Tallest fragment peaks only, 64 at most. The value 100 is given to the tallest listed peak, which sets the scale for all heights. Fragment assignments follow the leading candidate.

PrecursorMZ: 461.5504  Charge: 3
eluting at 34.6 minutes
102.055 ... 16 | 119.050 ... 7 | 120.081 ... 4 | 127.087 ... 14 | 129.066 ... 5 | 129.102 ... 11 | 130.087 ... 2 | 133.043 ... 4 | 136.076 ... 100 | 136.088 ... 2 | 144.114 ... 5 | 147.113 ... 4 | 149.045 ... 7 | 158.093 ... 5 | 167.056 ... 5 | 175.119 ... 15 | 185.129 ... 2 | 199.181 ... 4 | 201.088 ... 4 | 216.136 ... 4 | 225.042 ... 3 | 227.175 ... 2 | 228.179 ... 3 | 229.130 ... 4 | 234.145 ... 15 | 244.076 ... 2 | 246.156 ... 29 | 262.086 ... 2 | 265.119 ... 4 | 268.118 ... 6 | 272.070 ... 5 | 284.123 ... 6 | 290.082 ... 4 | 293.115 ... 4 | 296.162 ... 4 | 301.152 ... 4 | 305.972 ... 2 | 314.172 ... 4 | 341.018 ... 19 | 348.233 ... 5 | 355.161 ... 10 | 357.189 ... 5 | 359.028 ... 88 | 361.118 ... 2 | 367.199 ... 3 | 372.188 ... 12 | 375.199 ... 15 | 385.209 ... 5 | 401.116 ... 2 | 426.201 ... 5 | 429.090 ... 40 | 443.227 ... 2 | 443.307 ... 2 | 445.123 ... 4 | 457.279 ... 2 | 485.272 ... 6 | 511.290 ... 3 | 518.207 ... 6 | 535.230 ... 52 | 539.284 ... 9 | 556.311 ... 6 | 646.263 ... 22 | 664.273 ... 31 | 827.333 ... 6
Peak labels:
- 102.055: immonium E
- 133.043: immonium C(cam)
- 136.076: immonium Y
- 144.114: a1
- 158.093: y1-NH3
- 175.119: y1
- 185.129: int(AL)
- 201.088: int(EA)
- 229.130: y2-NH3
- 246.156: y2
- 262.086: int(EC[Carbamidomethyl]-CO)
- 265.119: int(YE-CO)
- 268.118: y4^2
- 272.070: int(EC[Carbamidomethyl]-H2O)
- 284.123: b2-NH3
- 290.082: int(EC[Carbamidomethyl])
- 293.115: int(YE)
- 296.162: int(EAL-H2O)
- 301.152: b2
- 314.172: int(EAL)
- 355.161: b3-NH3
- 357.189: y3-H2O
- 361.118: int(C[Carbamidomethyl]EA)
- 372.188: b3
- 375.199: y3
- 385.209: int(EALA)
- 457.279: a4
- 485.272: b4
- 518.207: y4-NH3
- 535.230: y4
- 539.284: b5-NH3
- 556.311: b5
- 646.263: y5-H2O
- 664.273: y5
- 827.333: y6
Best hit: [Carbamyl]-KEALAYEC[Carbamidomethyl]EAR (80%); alternatively other (20%)

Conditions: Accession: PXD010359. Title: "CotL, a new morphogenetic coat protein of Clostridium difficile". This sample is of Clostridioides difficile 630 origin. Sample conditions: strain: 630; material: spores; extract: total spore proteins, urea 8 M. The proteins underwent trypsin digestion. Recorded with HCD fragmentation (instrument: Q Exactive HF).